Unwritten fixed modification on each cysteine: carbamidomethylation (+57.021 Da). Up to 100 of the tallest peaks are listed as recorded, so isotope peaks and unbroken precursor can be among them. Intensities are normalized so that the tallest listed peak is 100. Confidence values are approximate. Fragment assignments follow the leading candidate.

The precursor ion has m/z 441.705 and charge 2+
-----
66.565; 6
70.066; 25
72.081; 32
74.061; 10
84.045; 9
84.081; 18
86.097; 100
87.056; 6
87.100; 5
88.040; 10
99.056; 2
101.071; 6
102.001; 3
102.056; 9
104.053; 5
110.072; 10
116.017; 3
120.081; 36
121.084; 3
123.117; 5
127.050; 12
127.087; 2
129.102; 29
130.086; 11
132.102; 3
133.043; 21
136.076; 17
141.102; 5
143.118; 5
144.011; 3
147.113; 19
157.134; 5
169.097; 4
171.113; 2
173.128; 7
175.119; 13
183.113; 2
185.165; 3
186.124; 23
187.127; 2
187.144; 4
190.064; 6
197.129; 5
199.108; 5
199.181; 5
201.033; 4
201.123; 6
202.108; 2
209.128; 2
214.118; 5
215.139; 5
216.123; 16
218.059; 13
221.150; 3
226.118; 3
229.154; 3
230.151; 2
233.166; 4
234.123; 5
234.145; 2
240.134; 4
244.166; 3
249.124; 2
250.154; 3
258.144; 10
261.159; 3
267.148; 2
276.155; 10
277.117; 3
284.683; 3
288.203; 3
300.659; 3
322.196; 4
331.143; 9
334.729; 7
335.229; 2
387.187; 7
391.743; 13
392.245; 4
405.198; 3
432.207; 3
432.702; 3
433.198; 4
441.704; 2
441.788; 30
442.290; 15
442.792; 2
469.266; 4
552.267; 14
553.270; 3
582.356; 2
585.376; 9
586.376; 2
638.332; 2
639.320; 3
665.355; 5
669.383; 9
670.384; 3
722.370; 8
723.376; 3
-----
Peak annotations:
y1 +K: 147.113
y2 +E: 276.155
y3 +E: 405.198
y4 +F: 552.267
y5 +L: 665.355
y6 +G: 722.370
b2 +CG: 218.059
b3 +L: 331.143
y1-H2O: 129.102
y1-NH3: 130.086
y2-H2O: 258.144
y3-H2O: 387.187
a1: 133.043
a2: 190.064
prec-H2O^2+: 432.702
prec^2+: 441.704
immonium E-H2O: 84.045
immonium K-NH3: 84.081
immonium L/I: 86.097
immonium E: 102.056
immonium F: 120.081
immonium L/I M+1: 87.100
immonium F M+1: 121.084
y4 M+1: 553.270
y6 M+1: 723.376
Peptide matches:
* CGLFEEK (0.99)
Theoretical neutral mass: 881.3953 Da
Explained intensity: 44%
Bonds covered: 6 of 6
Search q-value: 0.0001
Organism: Giardia intestinalis
Observed mass: 881.395 Da

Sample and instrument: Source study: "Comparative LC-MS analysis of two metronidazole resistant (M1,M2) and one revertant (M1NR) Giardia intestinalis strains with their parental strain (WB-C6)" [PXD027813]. Derived from Giardia lamblia ATCC 50803. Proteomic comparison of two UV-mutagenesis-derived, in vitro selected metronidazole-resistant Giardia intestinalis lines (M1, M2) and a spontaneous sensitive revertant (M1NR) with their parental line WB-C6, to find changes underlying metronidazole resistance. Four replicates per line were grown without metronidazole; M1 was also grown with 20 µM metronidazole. Sample details: material: trophozoite cells; medium: TYI-S-33; strain: WB-C6; genotype: parental, metronidazole sensitive. Digestion protease: trypsin. Tandem mass spectra were obtained on Q Exactive Plus by means of HCD fragmentation.